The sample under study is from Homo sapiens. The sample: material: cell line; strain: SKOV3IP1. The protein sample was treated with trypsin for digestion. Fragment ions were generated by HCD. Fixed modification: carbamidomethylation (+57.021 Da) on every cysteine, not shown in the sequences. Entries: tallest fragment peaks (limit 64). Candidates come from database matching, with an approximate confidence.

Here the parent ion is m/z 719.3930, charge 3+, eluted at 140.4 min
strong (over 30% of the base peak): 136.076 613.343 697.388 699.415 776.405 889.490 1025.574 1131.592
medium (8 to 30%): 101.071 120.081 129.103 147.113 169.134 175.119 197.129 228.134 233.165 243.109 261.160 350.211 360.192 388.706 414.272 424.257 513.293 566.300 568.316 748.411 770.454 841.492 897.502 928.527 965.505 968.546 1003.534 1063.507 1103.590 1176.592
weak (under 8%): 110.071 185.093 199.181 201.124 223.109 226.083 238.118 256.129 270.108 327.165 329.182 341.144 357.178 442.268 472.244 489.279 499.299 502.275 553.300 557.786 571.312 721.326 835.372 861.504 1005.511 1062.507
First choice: RAASLNYLNQPSAAPLQVSR - almost certain
PTMs: none
Chemical formula: C93H154N30O29
Matched intensity: 64%
Cleavages seen: 12 of 19
Protein match: Kinesin light chain 4 (KLC4, Q9NSK0)
Location: 587-606
Taxon: Homo sapiens
Marked peaks:
- 175.12: y1
- 489.28: y4
- 699.42: y6
- 350.21: y6²⁺
- 770.45: y7
- 841.49: y8
- 928.53: y9
- 1025.57: y10
- 513.29: y10²⁺
- 499.30: b5
- 613.34: b6
- 776.41: b7
- 388.71: b7²⁺
- 889.49: b8
- 1003.53: b9
- 502.28: b9²⁺
- 1131.59: b10
- 566.30: b10²⁺
- 568.32: y11-H2O²⁺
- 557.79: b10-NH3²⁺
- 748.41: a7
- 185.09: internal PS
- 201.12: internal SL
- 228.13: internal LN
- 238.12: internal PSA-H2O
- 243.11: internal NQ
- 256.13: internal PSA
- 327.17: internal PSAA
- 101.07: imm. Q
- 136.08: imm. Y